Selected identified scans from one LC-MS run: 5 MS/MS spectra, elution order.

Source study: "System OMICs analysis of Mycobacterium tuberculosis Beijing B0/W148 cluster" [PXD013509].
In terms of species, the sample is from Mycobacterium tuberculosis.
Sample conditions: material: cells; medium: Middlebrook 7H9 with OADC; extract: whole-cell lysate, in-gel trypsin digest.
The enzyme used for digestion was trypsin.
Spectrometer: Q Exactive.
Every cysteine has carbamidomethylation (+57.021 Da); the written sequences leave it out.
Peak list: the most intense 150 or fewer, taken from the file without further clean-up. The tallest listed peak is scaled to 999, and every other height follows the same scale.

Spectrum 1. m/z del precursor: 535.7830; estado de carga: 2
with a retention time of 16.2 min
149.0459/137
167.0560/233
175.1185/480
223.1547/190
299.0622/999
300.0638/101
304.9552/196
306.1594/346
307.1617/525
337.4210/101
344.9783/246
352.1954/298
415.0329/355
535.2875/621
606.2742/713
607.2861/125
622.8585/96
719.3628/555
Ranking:
1. LTHIGSETGR - 90%
Share of listed intensity explained: 32% | Protein match: Aspartyl/glutamyl-tRNA(Asn/Gln) amidotransferase subunit B (gatB, P9WN61) | Residues: 153-162
Marked peaks: 175.12 = y1, 352.20 = b3, 606.27 = y6, 719.36 = y7

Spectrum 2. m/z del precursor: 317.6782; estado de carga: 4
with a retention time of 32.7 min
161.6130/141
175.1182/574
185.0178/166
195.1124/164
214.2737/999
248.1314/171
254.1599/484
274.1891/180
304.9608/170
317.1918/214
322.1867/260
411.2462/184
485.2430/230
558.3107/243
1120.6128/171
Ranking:
1. RPIDEVFHVR - 99%
Share of listed intensity explained: 38% | Protein match: Putative NAD(P)H nitroreductase acg (acg, P9WIZ9) | Residues: 317-326
Marked peaks: 175.12 = y1, 254.16 = b2, 274.19 = y2, 411.25 = y3, 558.31 = y4

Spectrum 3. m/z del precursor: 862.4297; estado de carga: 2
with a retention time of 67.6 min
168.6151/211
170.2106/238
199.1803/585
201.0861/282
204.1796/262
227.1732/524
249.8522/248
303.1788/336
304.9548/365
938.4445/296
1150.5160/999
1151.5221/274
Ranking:
1. ILAEFPDYLTEEQR - 90%
Share of listed intensity explained: 71% | Protein match: Isocitrate dehydrogenase [NADP] 2 (icd-2, O53611) | Residues: 50-63
Marked peaks: 199.18 = a2, 201.09 = internal AE, 227.17 = b2, 303.18 = y2, 938.44 = y7, 1150.52 = y9, 1151.52 = y9 isotope

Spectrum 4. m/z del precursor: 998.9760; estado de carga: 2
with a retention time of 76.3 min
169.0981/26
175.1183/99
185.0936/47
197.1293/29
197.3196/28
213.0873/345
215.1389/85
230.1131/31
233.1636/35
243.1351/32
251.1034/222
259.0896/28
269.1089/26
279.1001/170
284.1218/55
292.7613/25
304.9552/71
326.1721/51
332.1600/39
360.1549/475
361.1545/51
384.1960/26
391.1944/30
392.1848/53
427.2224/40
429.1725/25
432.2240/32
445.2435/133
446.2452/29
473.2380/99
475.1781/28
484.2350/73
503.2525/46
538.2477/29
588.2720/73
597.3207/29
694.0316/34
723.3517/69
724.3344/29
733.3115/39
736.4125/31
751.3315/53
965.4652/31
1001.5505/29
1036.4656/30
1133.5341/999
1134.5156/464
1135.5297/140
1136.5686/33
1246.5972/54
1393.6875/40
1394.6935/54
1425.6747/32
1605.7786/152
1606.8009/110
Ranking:
1. DYLPDFIPANQGYAAADR - 99%
Share of listed intensity explained: 62% | Protein match: Siderophore exporter MmpL4 (mmpL4, P9WJV3) | Residues: 414-431
Marked peaks: 169.10 = internal PA, 175.12 = y1, 185.09 = internal PD-CO, 213.09 = internal PD, 251.10 = a2, 279.10 = b2, 326.17 = internal LPD, 360.15 = internal PDF, 361.15 = internal PDF isotope, 392.18 = b3, 432.22 = y4, 473.24 = internal LPDF, 503.25 = y5, 723.35 = y7, 733.31 = b6-H2O, 751.33 = b6, 1036.47 = y10, 1133.53 = y11, 1246.60 = y12, 1393.69 = y13, 1394.69 = y13 isotope, 1605.78 = y15

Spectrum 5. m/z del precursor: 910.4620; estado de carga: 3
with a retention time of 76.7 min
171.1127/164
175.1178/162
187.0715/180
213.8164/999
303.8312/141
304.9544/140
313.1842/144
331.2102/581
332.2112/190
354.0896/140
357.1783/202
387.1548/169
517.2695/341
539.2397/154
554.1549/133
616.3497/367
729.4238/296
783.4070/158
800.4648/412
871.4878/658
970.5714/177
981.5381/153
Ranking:
1. EAADIGLITM(ox)AADDVDAAVAALVADVGR - 90%
Share of listed intensity explained: 67%
Marked peaks: 171.11 = internal IG, 175.12 = y1, 187.07 = internal AD, 331.21 = y3, 332.21 = y3 isotope, 357.18 = internal ADIG, 387.15 = b4, 517.27 = y5, 539.24 = b6-H2O, 616.35 = y6, 729.42 = y7, 800.46 = y8, 871.49 = y9, 970.57 = y10